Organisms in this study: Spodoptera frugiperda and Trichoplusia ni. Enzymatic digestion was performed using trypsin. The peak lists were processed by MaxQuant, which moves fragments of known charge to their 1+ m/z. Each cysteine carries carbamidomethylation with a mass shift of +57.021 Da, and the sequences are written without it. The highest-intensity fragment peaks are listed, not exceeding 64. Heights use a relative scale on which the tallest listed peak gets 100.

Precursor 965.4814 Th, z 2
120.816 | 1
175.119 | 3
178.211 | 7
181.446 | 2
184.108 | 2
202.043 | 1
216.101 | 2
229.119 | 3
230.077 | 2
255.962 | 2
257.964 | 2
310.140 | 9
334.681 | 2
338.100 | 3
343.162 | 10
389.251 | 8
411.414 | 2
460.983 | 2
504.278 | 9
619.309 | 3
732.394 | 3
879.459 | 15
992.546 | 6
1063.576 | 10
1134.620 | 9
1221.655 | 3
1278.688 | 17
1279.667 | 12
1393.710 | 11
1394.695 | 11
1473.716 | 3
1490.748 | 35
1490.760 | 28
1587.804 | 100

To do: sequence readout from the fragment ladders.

Given a precursor m/z of 965.4814 and a charge of 2+, the neutral mass equals 1928.948 Da.

y ladder from the C-terminus, baseline water + proton = 19.018:
y1 175.119: +156.101 = R
y3 389.251: +214.132 = a gap that fits L/I + T (order open)
y4 504.278: +115.027 = D
y5 619.309: +115.031 = D
y6 732.394: +113.085 = L/I
y7 879.459: +147.065 = F
y8 992.546: +113.087 = L/I
y9 1063.576: +71.030 = A
y10 1134.620: +71.044 = A
y11 1221.655: +87.035 = S
y12 1278.688: +57.033 = G
y13 1393.710: +115.022 = a mass that would fit D
y14 1490.748: +97.038 = P
y15 1587.804: +97.056 = P
Last y ion to MH+: 342.15 = unidentified residues

The b-ion series, read from the N-terminus, with a start of 1.007 (one proton):
b2 229.119: +228.112 = a gap that fits D + L/I, or E + V, or M + P (order open)
b3 343.162: +114.043 = N

These singly charged ions give only part of the sequence: {228.112}NPP{115.022}GSAALFLDD{214.132}R. I and L are not distinguished.

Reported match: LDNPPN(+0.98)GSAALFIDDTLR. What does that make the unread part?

228.112: LD, 228.111 by calculation
115.022: N(+0.98), 115.027 by calculation
214.132: TL, 214.132 by calculation
The whole peptide comes to 1928.948 Da, against 1928.948 measured.

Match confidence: very strong
Interpreted peaks: y1 at 175.119; y3 at 389.251; y4 at 504.278; y5 at 619.309; y6 at 732.394; y7 at 879.459; y8 at 992.546; y9 at 1063.576; y10 at 1134.620; y11 at 1221.655; y12 at 1278.688; y13 at 1393.710; y14 at 1490.748; y15 at 1587.804; b2 at 229.119; b3 at 343.162; y14-NH3 at 1473.716; internal-GSA at 216.101; internal-DN at 230.077; internal-PPN(+0.98) at 310.140